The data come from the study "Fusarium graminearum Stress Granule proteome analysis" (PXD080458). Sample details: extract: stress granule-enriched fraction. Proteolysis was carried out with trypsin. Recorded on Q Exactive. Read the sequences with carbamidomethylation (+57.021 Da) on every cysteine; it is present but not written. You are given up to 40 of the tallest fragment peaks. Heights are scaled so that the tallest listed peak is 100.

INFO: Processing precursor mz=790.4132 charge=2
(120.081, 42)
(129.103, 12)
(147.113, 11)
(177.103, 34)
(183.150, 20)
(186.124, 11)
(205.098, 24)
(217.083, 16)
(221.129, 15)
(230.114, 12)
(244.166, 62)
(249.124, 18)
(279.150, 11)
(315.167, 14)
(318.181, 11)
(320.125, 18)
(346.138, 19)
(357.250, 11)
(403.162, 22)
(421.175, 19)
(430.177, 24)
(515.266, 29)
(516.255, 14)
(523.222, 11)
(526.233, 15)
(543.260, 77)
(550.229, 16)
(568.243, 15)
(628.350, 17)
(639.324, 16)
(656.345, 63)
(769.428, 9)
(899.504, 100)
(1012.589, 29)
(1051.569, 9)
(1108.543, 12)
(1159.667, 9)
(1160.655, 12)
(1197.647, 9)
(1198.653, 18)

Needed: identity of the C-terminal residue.
It is lysine (K).

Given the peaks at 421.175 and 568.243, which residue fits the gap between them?
Between the peaks lies a gap of 147.068, matching phenylalanine (F), for which the residue mass is 147.068.

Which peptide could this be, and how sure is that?
#1 GFDTFLPMSNIIPK | 99%

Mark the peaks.
y8 = 899.504; int(PMSNI) = 543.260; int(PMSNII) = 656.345; y2 = 244.166; immonium F = 120.081; a2 = 177.103; y9 = 1012.589; b2 = 205.098; int(PMSN) = 430.177; b4-H2O = 403.162; b4 = 421.175; int(TF) = 249.124; b3 = 320.125; b5-H2O = 550.229; int(DT) = 217.083; int(TF-CO) = 221.129; b5 = 568.243; int(SNI) = 315.167; y1-H2O = 129.103; y1 = 147.113; y3 = 357.250; y10 = 1159.667

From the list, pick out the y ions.
y1, y2, y3, y8, y9 and y10.

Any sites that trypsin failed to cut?
Missed sites: 0.